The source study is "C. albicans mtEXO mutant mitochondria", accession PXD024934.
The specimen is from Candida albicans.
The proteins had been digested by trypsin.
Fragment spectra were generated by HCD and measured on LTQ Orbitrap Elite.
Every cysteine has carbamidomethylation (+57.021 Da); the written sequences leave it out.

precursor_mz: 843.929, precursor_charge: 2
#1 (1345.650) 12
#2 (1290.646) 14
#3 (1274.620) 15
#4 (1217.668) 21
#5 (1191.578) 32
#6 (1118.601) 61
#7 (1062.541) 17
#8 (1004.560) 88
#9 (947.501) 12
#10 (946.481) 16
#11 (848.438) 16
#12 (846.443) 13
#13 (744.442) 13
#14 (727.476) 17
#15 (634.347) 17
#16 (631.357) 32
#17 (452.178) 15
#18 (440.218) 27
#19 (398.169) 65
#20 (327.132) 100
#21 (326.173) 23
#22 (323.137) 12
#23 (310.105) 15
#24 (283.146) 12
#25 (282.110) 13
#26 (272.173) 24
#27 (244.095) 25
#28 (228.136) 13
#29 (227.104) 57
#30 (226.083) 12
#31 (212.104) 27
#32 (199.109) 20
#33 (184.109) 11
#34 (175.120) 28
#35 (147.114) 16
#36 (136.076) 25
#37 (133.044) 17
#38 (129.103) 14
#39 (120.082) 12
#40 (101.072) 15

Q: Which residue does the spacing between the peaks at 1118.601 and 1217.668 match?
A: Measured gap 99.067 versus residue mass 99.068: a match to valine (V).

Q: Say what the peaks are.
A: y1 +R = 175.12, y6 = 631.36, y7 +I = 744.44, y9 +PY = 1004.56, y10 +N = 1118.60, y11 +V = 1217.67, b2 +EN = 244.10, b2-H2O = 226.08, b3-H2O = 323.14, b4-H2O = 452.18, int(PEV) = 326.17, int(NPEV) = 440.22, imm Q = 101.07, imm Y = 136.08

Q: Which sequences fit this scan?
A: ENPEVNPYIGASQLR
Match probability: 99%

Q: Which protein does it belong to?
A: Inner nuclear membrane protein SRC1 (CAALFM_C602930WA, A0A1D8PQ22), residues 868 to 882.